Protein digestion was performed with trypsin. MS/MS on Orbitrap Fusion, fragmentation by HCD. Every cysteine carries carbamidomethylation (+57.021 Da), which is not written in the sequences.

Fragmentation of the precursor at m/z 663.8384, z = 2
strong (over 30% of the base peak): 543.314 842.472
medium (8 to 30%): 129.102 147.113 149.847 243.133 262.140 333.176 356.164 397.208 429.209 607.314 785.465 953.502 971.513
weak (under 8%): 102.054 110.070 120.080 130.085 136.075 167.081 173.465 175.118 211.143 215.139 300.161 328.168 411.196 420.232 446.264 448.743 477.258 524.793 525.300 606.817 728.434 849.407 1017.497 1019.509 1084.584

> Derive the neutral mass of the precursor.
1325.662 Da, the result of (m/z minus 1.00728) times 2.

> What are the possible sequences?
[-17.0265]-QMLEGK[+114.0429]PLADK
Certainty: 99%

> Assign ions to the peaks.
147.113,y1+
262.140,y2+
333.176,y3+
446.264,y4+
543.314,y5+
842.472,y7+
971.513,y8+
1084.584,y9+
356.164,b3+
129.102,y1-H2O+
130.085,y1-NH3+
525.300,y5-H2O+
953.502,y8-H2O+
477.258,y8-H2O++
328.168,a3+
211.143,int PL
215.139,int LE-CO
243.133,int LE
397.208,int PLAD
411.196,int EGK[+114.0429]-H2O
429.209,int EGK[+114.0429]
102.054,imm E